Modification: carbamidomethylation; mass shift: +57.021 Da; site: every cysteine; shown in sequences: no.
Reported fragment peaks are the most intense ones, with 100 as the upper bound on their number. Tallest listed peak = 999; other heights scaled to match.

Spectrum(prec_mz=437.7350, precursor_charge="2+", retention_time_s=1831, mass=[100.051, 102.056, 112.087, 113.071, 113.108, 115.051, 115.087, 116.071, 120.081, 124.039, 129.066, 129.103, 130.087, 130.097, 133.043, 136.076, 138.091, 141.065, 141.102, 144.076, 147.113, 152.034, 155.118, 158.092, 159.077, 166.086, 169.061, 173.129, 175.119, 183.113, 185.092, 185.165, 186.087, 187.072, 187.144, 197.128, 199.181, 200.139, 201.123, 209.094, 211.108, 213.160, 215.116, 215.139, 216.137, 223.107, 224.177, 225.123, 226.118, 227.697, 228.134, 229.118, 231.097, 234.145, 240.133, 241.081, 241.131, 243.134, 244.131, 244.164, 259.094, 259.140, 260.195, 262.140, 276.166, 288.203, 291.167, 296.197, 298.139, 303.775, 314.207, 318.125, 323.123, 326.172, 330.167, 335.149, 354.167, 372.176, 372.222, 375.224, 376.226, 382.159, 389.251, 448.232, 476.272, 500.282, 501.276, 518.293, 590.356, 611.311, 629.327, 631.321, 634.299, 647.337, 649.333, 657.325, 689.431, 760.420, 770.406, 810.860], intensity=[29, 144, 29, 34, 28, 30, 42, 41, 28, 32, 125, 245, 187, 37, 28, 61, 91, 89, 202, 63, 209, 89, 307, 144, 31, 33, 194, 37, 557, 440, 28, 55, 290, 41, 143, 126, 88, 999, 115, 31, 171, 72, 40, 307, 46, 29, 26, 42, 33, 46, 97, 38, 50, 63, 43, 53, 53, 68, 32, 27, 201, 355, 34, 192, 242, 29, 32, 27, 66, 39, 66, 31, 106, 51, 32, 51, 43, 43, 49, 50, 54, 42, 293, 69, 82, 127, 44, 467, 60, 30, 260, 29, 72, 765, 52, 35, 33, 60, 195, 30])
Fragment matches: y1 at 175.12, y2 at 276.17, y3 at 389.25, y4 at 518.29, y5 at 647.34, y6 at 760.42, b2 at 228.13, y1-17 at 158.09, y2-17 at 259.14, y3-17 at 372.22, y4-18 at 500.28, y5-18 at 629.33, b2-17 at 211.11, a2 at 200.14, internal-IT-28 at 187.14, internal-IT-18 at 197.13, internal-IT at 215.14, internal-LE-18 at 225.12, internal-EE-28 at 231.10, internal-EE-18 at 241.08, internal-LE at 243.13, internal-EE at 259.09, internal-LEE-18 at 354.17, internal-LEE at 372.18, immonium E at 102.06, immonium R-17 at 112.09
Peptide matches:
- NLEEITR - secure, 99%
Modifications: none; Elemental formula: C36H63N11O14; Theoretical neutral mass: 873.4556 Da; Matched intensity: 51%; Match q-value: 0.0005; Neutral mass: 873.455 Da

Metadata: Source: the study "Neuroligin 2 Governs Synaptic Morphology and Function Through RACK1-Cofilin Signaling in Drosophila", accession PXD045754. Taxon: Drosophila melanogaster. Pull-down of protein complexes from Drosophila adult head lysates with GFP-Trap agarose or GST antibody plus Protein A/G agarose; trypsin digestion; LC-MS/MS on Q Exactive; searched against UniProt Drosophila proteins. Digestion enzyme: trypsin. Note that the data were acquired on Q Exactive with HCD fragmentation.